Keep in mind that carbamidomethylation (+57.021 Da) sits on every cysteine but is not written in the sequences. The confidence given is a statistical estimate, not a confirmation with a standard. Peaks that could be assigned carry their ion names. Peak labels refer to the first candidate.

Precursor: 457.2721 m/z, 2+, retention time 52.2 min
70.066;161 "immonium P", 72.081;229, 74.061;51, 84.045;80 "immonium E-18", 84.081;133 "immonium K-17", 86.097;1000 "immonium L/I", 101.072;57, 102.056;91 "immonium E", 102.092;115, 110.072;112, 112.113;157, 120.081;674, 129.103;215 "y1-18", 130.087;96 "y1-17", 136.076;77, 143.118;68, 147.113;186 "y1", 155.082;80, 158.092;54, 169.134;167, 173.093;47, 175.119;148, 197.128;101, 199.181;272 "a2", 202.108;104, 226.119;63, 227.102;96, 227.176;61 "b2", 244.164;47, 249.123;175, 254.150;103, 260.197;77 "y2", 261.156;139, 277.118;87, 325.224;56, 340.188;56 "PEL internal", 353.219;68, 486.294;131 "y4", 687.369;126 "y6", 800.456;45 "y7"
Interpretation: ILSNPELK - 98%
Modified residues: none
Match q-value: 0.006
From protein: Aspartate aminotransferase (got-2.1, O01804)
Order taken from the database: S3-N4, P5-E6

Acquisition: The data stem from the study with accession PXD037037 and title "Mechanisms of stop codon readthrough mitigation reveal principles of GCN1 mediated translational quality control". The study's record names Caenorhabditis elegans and Homo sapiens. The sample was digested using trypsin. The spectra come from Q Exactive HF, and fragmentation was by HCD.